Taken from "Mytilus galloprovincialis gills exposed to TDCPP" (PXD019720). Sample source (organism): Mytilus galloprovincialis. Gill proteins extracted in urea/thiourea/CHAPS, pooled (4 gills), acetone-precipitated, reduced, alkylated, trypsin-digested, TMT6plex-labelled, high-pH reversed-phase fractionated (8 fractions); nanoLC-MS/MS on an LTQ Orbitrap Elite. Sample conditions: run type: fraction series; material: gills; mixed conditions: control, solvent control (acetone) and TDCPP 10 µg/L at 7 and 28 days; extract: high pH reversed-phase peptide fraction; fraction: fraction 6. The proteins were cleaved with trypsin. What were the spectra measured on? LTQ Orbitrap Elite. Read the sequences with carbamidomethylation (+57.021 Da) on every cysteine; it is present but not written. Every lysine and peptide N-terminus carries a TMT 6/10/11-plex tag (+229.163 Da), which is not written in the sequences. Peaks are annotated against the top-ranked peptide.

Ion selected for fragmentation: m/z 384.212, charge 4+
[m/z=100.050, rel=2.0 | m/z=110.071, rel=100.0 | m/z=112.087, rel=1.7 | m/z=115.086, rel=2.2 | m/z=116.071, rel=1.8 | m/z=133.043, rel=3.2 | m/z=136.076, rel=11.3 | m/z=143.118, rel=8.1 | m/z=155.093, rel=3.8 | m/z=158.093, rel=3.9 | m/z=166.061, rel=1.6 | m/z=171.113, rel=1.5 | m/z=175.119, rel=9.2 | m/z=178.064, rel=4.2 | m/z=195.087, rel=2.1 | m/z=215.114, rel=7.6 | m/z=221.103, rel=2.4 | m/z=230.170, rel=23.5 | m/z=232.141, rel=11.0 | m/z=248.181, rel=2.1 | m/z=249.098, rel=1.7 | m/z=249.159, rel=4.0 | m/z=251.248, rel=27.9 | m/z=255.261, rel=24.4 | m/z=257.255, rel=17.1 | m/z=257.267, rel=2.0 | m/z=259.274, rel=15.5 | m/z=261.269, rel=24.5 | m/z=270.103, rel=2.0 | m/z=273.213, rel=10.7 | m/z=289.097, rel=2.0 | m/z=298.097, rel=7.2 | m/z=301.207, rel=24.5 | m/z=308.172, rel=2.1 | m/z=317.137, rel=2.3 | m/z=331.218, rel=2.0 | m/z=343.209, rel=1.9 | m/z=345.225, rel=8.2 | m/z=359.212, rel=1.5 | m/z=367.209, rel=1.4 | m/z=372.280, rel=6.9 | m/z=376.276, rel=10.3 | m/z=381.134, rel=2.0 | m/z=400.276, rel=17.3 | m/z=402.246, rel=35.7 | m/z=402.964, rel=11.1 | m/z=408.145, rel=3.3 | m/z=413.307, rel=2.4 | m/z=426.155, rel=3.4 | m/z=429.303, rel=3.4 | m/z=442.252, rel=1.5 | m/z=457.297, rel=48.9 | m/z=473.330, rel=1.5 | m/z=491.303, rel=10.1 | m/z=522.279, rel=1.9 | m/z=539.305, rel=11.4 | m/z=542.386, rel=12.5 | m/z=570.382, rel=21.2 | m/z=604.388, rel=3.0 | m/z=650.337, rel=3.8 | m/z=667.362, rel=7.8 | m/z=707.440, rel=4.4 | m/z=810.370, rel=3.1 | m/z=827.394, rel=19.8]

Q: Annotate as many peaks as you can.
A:
110.071,immonium H
112.087,immonium R-NH3
133.043,immonium C(cam)
143.118,GI-CO internal
158.093,y1-NH3
171.113,GI internal
175.119,y1
195.087,HG internal
215.114,y2-NH3
230.170,whole tag
232.141,y2
270.103,HC-CO internal
273.213,a1
289.097,CQ internal
298.097,HC internal
301.207,b1
308.172,GIH internal
345.225,y3
372.280,a2
400.276,b2
402.246,y4
426.155,HCQ internal
429.303,a3
457.297,b3
522.279,y5-NH3
539.305,y5
542.386,a4
570.382,b4
650.337,y6-NH3
667.362,y6
707.440,b5
810.370,y7-NH3
827.394,y7

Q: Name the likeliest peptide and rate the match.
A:
  AVGIHCQHGIGR: 99%

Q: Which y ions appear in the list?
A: y1, y2, y3, y4, y5, y6 and y7.

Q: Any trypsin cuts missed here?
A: No, none.